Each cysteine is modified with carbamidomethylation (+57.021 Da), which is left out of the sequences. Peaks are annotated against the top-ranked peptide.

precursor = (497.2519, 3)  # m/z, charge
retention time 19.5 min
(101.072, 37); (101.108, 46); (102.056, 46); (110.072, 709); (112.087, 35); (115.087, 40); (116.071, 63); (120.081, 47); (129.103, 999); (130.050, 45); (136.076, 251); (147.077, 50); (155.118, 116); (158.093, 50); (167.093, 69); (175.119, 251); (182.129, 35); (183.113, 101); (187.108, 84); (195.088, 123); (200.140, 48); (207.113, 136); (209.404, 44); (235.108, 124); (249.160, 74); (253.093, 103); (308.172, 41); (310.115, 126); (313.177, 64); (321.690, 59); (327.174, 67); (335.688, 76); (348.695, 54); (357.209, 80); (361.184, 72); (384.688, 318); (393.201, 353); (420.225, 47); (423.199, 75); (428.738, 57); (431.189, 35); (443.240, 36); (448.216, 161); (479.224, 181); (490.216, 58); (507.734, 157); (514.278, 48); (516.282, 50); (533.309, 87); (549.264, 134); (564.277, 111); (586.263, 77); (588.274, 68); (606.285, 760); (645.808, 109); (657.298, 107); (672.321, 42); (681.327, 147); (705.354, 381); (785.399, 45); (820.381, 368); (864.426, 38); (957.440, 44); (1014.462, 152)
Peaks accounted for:
- 175.12: y(1)
- 361.18: y(3)
- 448.22: y(4)
- 549.26: y(5)
- 606.29: y(6)
- 705.35: y(7)
- 820.38: y(8)
- 957.44: y(9)
- 479.22: y(9)^2
- 1014.46: y(10)
- 507.73: y(10)^2
- 564.28: y(11)^2
- 645.81: y(12)^2
- 681.33: y(13)^2
- 200.14: b(2)
- 533.31: b(5)
- 335.69: b(6)^2
- 785.40: b(7)
- 393.20: b(7)^2
- 158.09: y(1)-17
- 431.19: y(4)-17
- 588.27: y(6)-18
- 672.32: y(13)-18^2
- 182.13: b(2)-18
- 183.11: b(2)-17
- 516.28: b(5)-17
- 327.17: b(6)-17^2
- 384.69: b(7)-17^2
- 101.11: a(1)
- 167.09: internal-GH-28
- 195.09: internal-GH
- 207.11: internal-AY-28
- 235.11: internal-AY
- 253.09: internal-HD
- 308.17: internal-LGH
- 310.12: internal-GHD
- 423.20: internal-LGHD
- 102.06: Imm-E
- 110.07: Imm-H
- 112.09: Imm-R-17
- 136.08: Imm-Y
Leading candidate: KAYLGHDVGTSGER [99%]
Precursor error: +1.2 ppm; Cleavages seen: 12 of 13; Neutral mass: 1488.734 Da; Residues the ladder does not order: G12-E13

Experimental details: Species sampled: Macrostomum lignano. Experimental condition: strain: DV1; material: tail tissue; extract: deglycosylated. The peptides result from digestion with Lys-N. The mass spectrometer used was Q Exactive, with HCD as the fragmentation method.